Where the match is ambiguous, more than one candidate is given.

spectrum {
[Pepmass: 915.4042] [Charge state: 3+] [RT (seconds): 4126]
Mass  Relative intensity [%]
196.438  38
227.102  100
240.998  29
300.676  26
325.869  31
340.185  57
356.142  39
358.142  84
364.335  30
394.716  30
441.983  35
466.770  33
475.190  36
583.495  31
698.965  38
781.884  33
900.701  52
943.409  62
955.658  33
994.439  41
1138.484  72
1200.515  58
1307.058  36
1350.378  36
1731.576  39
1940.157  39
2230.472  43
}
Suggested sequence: MPELAESTPEEDSKADASN[+0.9840]SAC[+57.0215]LYK [unlikely]
Ions assigned: 943.409 = y8, 1200.515 = y11, 1307.058 = y24++, 358.142 = b3, 340.185 = PEL internal

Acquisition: The material is from Sparus aurata. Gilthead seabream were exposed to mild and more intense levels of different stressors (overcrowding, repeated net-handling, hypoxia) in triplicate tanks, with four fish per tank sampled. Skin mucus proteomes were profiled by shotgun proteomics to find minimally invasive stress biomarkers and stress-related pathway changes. The sample: material: skin mucus; treatment: hypoxia. Digested with trypsin. The experiment used Q Exactive as its mass spectrometer.